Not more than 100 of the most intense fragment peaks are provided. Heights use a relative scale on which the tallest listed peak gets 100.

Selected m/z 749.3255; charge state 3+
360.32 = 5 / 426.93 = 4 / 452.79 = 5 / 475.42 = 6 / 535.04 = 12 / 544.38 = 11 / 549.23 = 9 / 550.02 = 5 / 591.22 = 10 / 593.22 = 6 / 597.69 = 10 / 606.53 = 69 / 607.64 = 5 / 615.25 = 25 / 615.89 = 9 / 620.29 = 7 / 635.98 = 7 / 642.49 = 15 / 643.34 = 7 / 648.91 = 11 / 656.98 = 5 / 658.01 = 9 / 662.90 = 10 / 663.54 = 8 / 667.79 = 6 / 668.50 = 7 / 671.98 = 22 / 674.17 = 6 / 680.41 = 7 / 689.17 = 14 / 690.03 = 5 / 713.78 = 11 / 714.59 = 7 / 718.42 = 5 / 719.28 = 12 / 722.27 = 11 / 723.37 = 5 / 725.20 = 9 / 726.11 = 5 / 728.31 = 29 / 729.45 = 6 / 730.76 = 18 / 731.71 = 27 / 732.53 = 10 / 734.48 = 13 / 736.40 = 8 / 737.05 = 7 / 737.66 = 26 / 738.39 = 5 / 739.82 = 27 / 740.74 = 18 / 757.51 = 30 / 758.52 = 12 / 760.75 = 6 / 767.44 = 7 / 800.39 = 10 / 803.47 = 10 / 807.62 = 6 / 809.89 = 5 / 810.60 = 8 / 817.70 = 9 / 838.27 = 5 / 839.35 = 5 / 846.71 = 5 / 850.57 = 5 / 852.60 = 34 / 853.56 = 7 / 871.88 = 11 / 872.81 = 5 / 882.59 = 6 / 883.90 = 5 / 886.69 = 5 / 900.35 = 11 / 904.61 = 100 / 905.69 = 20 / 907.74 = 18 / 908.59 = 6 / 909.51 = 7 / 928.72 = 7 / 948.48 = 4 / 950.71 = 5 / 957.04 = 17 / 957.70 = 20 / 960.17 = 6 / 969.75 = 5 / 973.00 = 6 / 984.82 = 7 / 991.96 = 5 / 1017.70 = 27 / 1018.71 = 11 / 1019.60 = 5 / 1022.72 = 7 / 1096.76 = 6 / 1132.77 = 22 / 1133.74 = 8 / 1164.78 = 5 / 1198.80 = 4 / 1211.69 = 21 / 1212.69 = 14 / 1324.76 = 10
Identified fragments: 544.38: b7-H2O+ | 606.53: b13-H2O++ | 642.49: y6+ | 643.34: y6+ isotope | 662.90: b14-H2O++ | 671.98: b14++ | 689.17: y12++ | 738.39: b9-H2O+ | 757.51: y7+ | 758.52: y7+ isotope | 852.60: b10-H2O+ | 853.56: b10-H2O+ isotope | 871.88: y16++ | 900.35: y17++ | 904.61: y8+ | 905.69: y8+ isotope | 928.72: y18++ | 957.04: y19++ | 1017.70: y9+ | 1018.71: y9+ isotope | 1132.77: y10+ | 1133.74: y10+ isotope
Peptide: EGM[Oxidation]GGGGGHNPFDIFDSFFGGK (0.99)
Molecular formula: C100H136N26O32S | Mass error: +0.5 ppm | Cleavages seen: 10 of 21 | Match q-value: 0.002 | Protein match: DnaJ-like protein (SELMODRAFT_118063, D8SIS2) | Location: 80-101 | Taxon: Selaginella moellendorffii | Precursor neutral mass: 2244.955 Da | Residues whose order the peaks leave open: E1-M3, G7-N10, P11-F12, S17-K22

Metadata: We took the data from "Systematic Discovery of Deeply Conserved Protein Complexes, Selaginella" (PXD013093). Source organism: Selaginella moellendorffii. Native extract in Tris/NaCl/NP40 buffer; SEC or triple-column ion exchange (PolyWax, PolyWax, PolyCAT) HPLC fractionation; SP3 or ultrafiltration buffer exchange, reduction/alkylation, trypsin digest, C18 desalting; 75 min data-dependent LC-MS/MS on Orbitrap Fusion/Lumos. Experimental condition: run type: fraction series; material: green tissue; extract: native protein extract, size exclusion chromatography; fraction: SEC fraction 05. Enzyme used for proteolysis: trypsin. The experiment used Orbitrap Fusion Lumos as its mass spectrometer. Expect fragment mass errors of up to 0.5 m/z.